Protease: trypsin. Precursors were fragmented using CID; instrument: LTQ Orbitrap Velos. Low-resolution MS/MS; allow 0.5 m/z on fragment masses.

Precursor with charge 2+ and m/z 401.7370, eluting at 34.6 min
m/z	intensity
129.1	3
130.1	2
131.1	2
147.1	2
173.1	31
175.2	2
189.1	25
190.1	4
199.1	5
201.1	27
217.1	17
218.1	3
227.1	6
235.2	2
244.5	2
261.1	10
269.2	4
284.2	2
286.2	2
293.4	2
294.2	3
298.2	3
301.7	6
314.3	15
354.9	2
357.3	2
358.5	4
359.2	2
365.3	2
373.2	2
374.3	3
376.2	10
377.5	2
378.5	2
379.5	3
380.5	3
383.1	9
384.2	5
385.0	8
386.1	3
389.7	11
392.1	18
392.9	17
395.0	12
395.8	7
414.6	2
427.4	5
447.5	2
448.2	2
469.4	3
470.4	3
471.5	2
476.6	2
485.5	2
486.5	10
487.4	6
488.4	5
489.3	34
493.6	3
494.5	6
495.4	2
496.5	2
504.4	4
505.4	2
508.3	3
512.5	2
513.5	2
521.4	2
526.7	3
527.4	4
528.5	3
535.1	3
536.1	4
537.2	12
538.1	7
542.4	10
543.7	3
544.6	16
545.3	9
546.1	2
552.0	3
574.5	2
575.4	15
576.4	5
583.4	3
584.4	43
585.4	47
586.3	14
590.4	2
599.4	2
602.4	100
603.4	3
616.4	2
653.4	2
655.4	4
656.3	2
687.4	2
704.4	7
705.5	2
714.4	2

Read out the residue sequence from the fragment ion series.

The 2+ precursor ion, m/z 401.7370, has neutral mass 801.459 Da.

y ladder, starting at 19.018 for water plus a proton, read from the C-terminus:
y1 147.1: +128.1 = K/Q
y2 261.1: +114.0 = N
y3 376.2: +115.1 = D
y4 489.3: +113.1 = L/I
y5 602.4: +113.1 = L/I
Last y ion to whole peptide (MH+): 200.1 = possibly A + E, or C + P, or L/I + S, or T + V

Take a proton (1.007) as the start and read the b series from the N-terminus:
b2 201.1: +200.1 = possibly A + E, or C + P, or L/I + S, or T + V
b3 314.3: +113.2 = L/I
b4 427.4: +113.1 = L/I
b5 542.4: +115.0 = D
Difference between MH+ less water and the last b ion: 242.1 = possibly E + L/I, or K/Q + N

That gives [200.1]LLDN(K/Q); these steps do not settle the rest. Mass does not tell L from I, so L stands for either.

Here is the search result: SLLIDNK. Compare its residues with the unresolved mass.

- SL: calculated 200.116, observed 200.1
Calculated mass 801.460 Da; observed 801.459 Da.

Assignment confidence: 99%
Fragment annotation: 147.1: y1 | 173.1: a2 | 201.1: b2 | 261.1: y2 | 286.2: a3 | 314.3: b3 | 376.2: y3 | 427.4: b4 | 489.3: y4 | 542.4: b5 | 585.4: y5-NH3 | 586.3: y5-NH3 M+1 | 602.4: y5 | 603.4: y5 M+1